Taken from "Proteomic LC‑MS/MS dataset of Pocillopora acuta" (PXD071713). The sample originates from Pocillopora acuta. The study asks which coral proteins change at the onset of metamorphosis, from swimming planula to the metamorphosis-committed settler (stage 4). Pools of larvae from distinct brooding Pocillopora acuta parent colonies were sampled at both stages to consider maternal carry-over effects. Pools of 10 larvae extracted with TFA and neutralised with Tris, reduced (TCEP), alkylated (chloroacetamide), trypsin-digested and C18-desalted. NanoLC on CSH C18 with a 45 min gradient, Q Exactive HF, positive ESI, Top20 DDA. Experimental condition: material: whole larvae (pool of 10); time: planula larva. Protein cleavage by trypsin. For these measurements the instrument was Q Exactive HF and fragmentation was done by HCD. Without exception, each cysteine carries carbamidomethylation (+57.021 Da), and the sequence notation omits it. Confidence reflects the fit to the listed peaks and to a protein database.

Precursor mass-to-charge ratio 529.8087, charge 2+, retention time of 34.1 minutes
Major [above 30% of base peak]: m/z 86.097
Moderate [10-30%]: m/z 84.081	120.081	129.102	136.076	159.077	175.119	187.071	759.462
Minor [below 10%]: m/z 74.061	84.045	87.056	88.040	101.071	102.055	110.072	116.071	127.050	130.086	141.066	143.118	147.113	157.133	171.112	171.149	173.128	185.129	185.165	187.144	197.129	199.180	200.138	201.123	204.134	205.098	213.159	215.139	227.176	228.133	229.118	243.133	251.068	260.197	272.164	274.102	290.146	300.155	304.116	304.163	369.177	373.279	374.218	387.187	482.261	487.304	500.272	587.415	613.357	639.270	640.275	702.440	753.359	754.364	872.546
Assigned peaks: {"y_1 +K": 147.113, "y_2 +I": 260.197, "y_3 +I": 373.279, "y_5 +TL": 587.415, "y_6 +D": 702.440, "y_7 +G": 759.462, "y_8 +L": 872.546, "b_2 +DA": 187.071, "b_3 +L": 300.155, "y_1-H2O": 129.102, "y_1-NH3": 130.086, "a_1": 88.040, "a_2": 159.077, "a_3": 272.164, "int LG-CO": 143.118, "int AL-CO": 157.133, "int LG": 171.112, "int AL": 185.129, "int TL-CO": 187.144, "int TL-H2O": 197.129, "int LI-CO": 199.180, "int TL": 215.139, "int LI": 227.176, "int GDT": 274.102, "int LGDT": 387.187, "immonium T": 74.061, "immonium K-NH3": 84.081, "immonium L/I": 86.097}
Likeliest peptide: DALGDTLIIK
Estimated confidence: firm
Elemental formula: C47H83N11O16; Calculated monoisotopic mass: 1057.6019 Da; Precursor mass error: +0.9 ppm; Backbone bonds with an ion: 7 of 9; Order not shown by the fragments: D1-A2, T6-L7